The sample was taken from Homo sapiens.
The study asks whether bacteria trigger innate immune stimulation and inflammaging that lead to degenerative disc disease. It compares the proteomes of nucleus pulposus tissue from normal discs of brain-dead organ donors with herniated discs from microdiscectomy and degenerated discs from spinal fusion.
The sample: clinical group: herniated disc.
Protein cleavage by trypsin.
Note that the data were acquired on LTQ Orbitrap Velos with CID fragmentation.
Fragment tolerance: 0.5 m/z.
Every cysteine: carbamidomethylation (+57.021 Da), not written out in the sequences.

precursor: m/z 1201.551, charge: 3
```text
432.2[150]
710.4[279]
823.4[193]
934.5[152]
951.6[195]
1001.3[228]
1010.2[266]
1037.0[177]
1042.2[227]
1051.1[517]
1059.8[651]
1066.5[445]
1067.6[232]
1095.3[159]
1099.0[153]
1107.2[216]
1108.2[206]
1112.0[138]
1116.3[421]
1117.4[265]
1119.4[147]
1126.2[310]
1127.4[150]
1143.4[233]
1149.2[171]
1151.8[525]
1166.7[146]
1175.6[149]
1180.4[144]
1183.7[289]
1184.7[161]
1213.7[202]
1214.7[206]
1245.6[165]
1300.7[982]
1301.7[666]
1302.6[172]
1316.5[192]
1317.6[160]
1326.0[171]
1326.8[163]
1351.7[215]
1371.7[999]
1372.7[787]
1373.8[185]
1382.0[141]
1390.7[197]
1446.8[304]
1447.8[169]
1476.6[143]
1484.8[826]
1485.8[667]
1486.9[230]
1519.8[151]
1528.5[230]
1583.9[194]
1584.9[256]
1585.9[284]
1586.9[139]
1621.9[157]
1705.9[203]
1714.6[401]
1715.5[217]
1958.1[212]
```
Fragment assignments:
432.2,y3
710.4,y5
823.4,y6
934.5,y7-NH3
951.6,y7
1051.1,b18-H2O(2+)
1059.8,b18(2+)
1066.5,y8
1067.6,y8+i
1116.3,b19(2+)
1151.8,b20(2+)
1213.7,y9
1245.6,b10
1300.7,y10
1301.7,y10+i
1371.7,y11
1372.7,y11+i
1390.7,b24(2+)
1476.6,b12 or y25(2+)
1484.8,y12
1485.8,y12+i
1519.8,b26-H2O(2+)
1583.9,y13
1621.9,b28(2+)
1705.9,b29-H2O(2+)
1714.6,b29(2+)
What it could be: {"YNLNFHEAQQACLDQ(deam)DAVIASFDQLYDAWR": 0.30, "YNLNFHEAQQ(deam)ACLDQDAVIASFDQLYDAWR": 0.20, "YNLNFHEAQQACLDQDAVIASFDQLYDAWR isolated at M+1": 0.10, "YN(deam)LNFHEAQQACLDQDAVIASFDQLYDAWR": 0.10}